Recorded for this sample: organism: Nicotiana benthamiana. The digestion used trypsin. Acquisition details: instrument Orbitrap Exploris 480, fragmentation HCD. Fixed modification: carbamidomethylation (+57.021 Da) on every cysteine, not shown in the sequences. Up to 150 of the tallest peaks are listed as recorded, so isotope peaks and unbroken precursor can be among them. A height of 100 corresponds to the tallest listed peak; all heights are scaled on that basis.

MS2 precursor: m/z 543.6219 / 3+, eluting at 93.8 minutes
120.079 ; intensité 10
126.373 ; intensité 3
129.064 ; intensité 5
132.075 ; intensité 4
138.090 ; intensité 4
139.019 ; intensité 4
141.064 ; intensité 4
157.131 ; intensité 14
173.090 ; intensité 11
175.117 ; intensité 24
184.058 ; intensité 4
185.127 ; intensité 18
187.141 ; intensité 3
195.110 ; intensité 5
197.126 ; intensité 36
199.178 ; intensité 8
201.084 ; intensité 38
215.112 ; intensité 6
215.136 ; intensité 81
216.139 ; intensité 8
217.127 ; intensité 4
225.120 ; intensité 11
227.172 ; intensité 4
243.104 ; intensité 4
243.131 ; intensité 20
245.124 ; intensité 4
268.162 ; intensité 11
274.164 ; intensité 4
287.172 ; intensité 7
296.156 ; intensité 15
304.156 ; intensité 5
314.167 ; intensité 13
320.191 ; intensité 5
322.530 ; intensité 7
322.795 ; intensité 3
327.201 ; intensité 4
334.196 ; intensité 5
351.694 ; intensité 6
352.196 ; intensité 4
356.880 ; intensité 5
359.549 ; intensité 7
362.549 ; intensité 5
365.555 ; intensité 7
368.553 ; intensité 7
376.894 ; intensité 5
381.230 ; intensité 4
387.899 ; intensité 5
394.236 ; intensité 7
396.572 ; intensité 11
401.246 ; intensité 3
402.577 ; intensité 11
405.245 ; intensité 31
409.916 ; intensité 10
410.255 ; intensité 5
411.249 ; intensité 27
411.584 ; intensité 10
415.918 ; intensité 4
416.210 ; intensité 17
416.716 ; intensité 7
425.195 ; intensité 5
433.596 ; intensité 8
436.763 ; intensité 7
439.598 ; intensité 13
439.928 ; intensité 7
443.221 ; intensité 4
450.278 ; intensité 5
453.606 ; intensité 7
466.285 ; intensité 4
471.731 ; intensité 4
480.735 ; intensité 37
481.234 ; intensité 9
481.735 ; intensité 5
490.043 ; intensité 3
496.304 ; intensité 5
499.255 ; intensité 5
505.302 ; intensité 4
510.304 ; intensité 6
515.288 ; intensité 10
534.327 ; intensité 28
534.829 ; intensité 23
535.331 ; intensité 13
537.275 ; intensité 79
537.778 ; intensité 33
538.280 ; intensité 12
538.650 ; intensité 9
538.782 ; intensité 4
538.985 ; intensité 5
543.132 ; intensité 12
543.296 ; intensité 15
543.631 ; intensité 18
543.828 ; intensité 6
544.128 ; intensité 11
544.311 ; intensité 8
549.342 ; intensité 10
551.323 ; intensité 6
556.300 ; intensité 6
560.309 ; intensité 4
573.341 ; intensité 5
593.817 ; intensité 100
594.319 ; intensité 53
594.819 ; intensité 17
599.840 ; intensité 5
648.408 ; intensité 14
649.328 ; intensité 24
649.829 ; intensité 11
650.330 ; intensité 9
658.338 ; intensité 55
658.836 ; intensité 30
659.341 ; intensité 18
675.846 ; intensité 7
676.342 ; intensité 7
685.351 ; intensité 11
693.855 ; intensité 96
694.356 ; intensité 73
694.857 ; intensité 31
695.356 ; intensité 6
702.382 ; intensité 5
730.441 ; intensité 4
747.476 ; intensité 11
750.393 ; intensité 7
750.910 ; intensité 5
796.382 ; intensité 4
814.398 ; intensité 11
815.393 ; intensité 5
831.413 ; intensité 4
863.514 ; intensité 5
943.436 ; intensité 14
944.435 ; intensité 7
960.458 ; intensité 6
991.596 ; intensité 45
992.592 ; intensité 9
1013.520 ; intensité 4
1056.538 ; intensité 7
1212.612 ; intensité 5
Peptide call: ELAELLEEELRER 99%
Mods: none
Calculated monoisotopic mass: 1627.8417 Da
Mass error: +1.3 ppm
Intensity explained: 61%
Bonds covered: 11 of 12
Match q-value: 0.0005
Annotation: 593.817 is y9 2+; 693.855 is y11 2+; 215.136 is a2; 537.275 is y8 2+; 694.356 is y11 2+ isotope; 658.338 is y10 2+; 594.319 is y9 2+ isotope; 201.084 is int. AE; 480.735 is y7 2+; 537.778 is y8 2+ isotope; 694.857 is y11 2+ 2nd isotope; 658.836 is y10 2+ isotope; 649.328 is y10-H2O 2+; 175.117 is y1; 243.131 is b2; 659.341 is y10 2+ 2nd isotope; 185.127 is int. LA; 594.819 is y9 2+ 2nd isotope; 416.210 is y6 2+; 296.156 is b3-H2O; 943.436 is y7-NH3; 157.131 is int. LA-CO; 314.167 is b3; 538.280 is y8 2+ 2nd isotope; 173.090 is int. AE-CO; 685.351 is y5-NH3; 225.120 is b2-H2O; 814.398 is y6-NH3; 649.829 is y10-H2O 2+ isotope; 481.234 is y7 2+ isotope; 650.330 is y10-H2O 2+ 2nd isotope; 199.178 is int. LL-CO; 216.139 is a2 isotope; 750.393 is y12 2+; 944.435 is y7-NH3 isotope; 287.172 is y4 2+; 416.716 is y6 2+ isotope; 351.694 is y5 2+; 960.458 is y7; 556.300 is b5; 695.356 is y11 2+ 3rd isotope; 425.195 is b4-H2O; 573.341 is y4; 702.382 is y5; 481.735 is y7 2+ 2nd isotope; 304.156 is y2; 831.413 is y6; 227.172 is int. LL; 352.196 is y5 2+ isotope; 471.731 is y7-H2O 2+; 538.782 is y8 2+ 3rd isotope